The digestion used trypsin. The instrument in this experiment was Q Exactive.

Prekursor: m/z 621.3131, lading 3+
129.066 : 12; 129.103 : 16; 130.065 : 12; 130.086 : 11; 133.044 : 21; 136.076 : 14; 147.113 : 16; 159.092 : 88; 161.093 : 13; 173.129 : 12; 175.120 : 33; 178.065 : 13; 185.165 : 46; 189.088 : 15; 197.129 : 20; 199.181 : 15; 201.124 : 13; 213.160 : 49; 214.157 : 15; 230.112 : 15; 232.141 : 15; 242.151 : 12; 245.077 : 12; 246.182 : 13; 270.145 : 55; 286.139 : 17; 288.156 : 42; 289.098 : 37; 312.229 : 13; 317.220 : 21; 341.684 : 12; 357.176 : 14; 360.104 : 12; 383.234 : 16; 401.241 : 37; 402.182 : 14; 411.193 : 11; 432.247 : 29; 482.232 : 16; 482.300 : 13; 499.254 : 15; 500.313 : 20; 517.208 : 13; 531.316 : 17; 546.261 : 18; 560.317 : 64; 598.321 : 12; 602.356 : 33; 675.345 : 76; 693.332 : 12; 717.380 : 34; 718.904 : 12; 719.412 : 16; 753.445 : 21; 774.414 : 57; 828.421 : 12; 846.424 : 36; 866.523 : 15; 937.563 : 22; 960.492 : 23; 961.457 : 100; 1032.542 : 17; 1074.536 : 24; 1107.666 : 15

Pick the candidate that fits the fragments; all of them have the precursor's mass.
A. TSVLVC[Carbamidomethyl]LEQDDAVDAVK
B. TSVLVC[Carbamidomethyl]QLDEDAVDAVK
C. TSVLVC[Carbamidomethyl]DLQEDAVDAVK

Result: B, TSVLVC[Carbamidomethyl]QLDEDAVDAVK. Matched b and y ions: 11 for A, 14 for B and 12 for C.

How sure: 0.99
Fragment assignments:
| m/z | ion |
|---|---|
| 961.457 | y9 |
| 270.145 | b3-H2O |
| 288.156 | b3 |
| 401.241 | b4 |
| 846.424 | y8 |
| 717.380 | y7 |
| 602.356 | y6 |
| 432.247 | y4 |
| 1074.536 | y10 |
| 133.044 | immonium C(cam) |
| 317.220 | y3 |
| 500.313 | b5 |
| 286.139 | internal-DAV |
| 531.316 | y5 |
| 147.113 | y1 |
| 129.103 | y1-H2O |
| 383.234 | b4-H2O |
| 189.088 | b2 |
| 357.176 | internal-QLD |
| 402.182 | internal-C[Carbamidomethyl]QL |
| 517.208 | internal-C[Carbamidomethyl]QLD |
| 161.093 | a2 |
| 482.300 | b5-H2O |
| 312.229 | internal-VLV |
| 246.182 | y2 |
| 360.104 | internal-DED |
| 828.421 | y8-H2O |
| 130.086 | y1-NH3 |
Probable co-eluting peptide: QIADAVTQAWVDGQSLR/3 at m/z 619.99, with y1 175.120, b2 242.151, b5 499.254, y5 560.317, b6 598.321, y6 675.345, y7 774.414, y8 960.492